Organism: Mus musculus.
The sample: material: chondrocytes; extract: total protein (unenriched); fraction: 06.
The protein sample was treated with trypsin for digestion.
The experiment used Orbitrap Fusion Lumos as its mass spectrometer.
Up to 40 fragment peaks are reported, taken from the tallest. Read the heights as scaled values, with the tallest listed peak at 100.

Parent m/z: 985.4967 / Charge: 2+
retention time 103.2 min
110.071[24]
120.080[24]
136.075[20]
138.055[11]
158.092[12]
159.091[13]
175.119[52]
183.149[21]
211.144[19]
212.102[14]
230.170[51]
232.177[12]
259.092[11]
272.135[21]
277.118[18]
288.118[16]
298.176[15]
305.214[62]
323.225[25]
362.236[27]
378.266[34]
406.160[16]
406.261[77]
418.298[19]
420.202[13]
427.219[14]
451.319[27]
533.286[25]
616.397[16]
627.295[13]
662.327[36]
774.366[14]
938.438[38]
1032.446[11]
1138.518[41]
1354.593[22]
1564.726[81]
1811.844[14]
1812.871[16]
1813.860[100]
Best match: [TMTpro]-TPLSEAEFEEIMNR
How sure: almost certain, 99%
Mods: a TMTpro tag on the N-terminus; Molecular formula: C79[13C]7H137N19[15N]2O29S; Monoisotopic mass: 1968.9787 Da; Share of listed intensity explained: 64%; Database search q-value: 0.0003
Fragment annotation:
110.071[24] = none
120.080[24] = immonium F
136.075[20] = none
138.055[11] = none
158.092[12] = y1-NH3
159.091[13] = none
175.119[52] = y1
183.149[21] = int PL-CO
211.144[19] = int PL
212.102[14] = none
230.170[51] = none
232.177[12] = none
259.092[11] = int EE
272.135[21] = y2-NH3
277.118[18] = int EF
288.118[16] = int SEA
298.176[15] = int PLS
305.214[62] = cleaved tag
323.225[25] = none
362.236[27] = none
378.266[34] = a1
406.160[16] = int EFE
406.261[77] = b1
418.298[19] = none
420.202[13] = y3
427.219[14] = int PLSE
451.319[27] = none
533.286[25] = y4
616.397[16] = b3
627.295[13] = int PLSEAE
662.327[36] = y5
774.366[14] = none
938.438[38] = y7
1032.446[11] = none
1138.518[41] = y9
1354.593[22] = y11
1564.726[81] = y13
1811.844[14] = none
1812.871[16] = none
1813.860[100] = none